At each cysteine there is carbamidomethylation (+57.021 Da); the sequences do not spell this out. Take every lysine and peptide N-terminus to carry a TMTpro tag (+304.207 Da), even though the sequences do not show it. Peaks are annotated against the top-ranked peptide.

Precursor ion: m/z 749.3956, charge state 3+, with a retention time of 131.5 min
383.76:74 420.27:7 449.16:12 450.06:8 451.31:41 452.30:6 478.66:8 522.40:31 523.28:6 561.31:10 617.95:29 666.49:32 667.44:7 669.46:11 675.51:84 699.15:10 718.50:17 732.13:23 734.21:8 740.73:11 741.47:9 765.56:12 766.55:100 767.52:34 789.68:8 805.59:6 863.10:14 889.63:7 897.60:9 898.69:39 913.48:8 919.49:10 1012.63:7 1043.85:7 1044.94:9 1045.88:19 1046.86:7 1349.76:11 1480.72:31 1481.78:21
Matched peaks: 451.31: y1+ +K, 522.40: y2+ +A, 669.46: y3+ +F, 766.55: y4+ +P, 383.76: y4++, 897.60: y5+ +M, 449.16: y5++, 1012.63: y6+ +D, 420.27: b1+ +D, 718.50: b4+ +LGQ, 805.59: b5+ +S, 919.49: b6+ +N, 561.31: b8++ +SD, 617.95: b9++ +L, 1349.76: b10+ +D, 675.51: b10++, 1480.72: b11+ +M, 740.73: b11++, 789.68: b12++ +P, 863.10: b13++ +F, 898.69: b14++ +A, 666.49: b10-H2O++, 732.13: b11-H2O++, 889.63: b14-H2O++, 452.30: y1+ iso1, 523.28: y2+ iso1, 767.52: y4+ iso1, 1481.78: b11+ iso1
Possible identities:
#1 DLGQSNSDLDMPFAK - 99%
Theoretical neutral mass: 2245.1546 Da; Precursor error: +4.6 ppm; Share of listed intensity explained: 86%; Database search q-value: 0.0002; Source protein: Liprin-beta-1 (PPFIBP1, Q86W92); Organism: Homo sapiens; Order not fixed by the main ion series: L2-Q4, S7-D8

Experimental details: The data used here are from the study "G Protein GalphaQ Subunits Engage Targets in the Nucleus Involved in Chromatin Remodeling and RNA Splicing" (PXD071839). Origin (species): Homo sapiens. The sample: strain: HEK293A; material: cells; extract: streptavidin pulldown of biotinylated proteins; multiplexed conditions: Galphaq(Q209L)-TurboID, Galphaq(wild type)-TurboID, TurboID-CaaX control. enzyme=trypsin. Fragmentation: CID; instrument: Orbitrap Fusion. Expect fragment mass errors of up to 0.5 m/z.